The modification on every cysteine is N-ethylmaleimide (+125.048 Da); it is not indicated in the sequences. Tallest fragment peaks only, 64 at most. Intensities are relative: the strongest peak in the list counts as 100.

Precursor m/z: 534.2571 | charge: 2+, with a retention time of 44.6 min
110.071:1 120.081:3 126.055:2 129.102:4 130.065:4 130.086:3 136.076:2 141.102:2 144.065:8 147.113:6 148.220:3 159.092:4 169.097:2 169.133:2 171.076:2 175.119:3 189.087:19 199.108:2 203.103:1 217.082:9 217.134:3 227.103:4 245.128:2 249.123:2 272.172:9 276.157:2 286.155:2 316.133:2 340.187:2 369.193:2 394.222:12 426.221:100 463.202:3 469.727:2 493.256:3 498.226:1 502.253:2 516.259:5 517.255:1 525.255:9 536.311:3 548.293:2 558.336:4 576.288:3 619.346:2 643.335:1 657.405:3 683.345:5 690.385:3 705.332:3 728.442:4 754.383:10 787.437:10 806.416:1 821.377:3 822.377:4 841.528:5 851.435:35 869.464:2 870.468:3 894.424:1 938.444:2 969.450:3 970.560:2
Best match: DTPAM[Oxidation]FIEK (very high)
Modifications: oxidation on M5
Bond coverage: 6 of 8
Order taken from the database: D1-T2, F6-I7
Peak annotations: 120.081 imm F | 129.102 y_1-H2O | 130.086 y_1-NH3 | 141.102 int. PA-CO | 147.113 y_1 | 169.097 int. PA | 189.087 a_2 | 199.108 int. TP | 217.082 b_2 | 276.157 y_2 | 316.133 int. PAM[Oxidation] | 394.222 y_7-CH4SO²⁺ | 426.221 y_7²⁺ | 463.202 int. PAM[Oxidation]F | 525.255 precursor-H2O²⁺ | 536.311 y_4 | 576.288 int. PAM[Oxidation]FI | 619.346 y_5-CH4SO | 683.345 y_5 | 690.385 y_6-CH4SO | 705.332 int. PAM[Oxidation]FIE | 754.383 y_6 | 787.437 y_7-CH4SO | 851.435 y_7

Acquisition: Organisms in this study: Yarrowia lipolytica and Rhodotorula toruloides. The sample: strain: IFO0880; material: cells; method: label-free data-dependent acquisition, Orbitrap Fusion Lumos. Protein cleavage by trypsin. Fragmentation by HCD.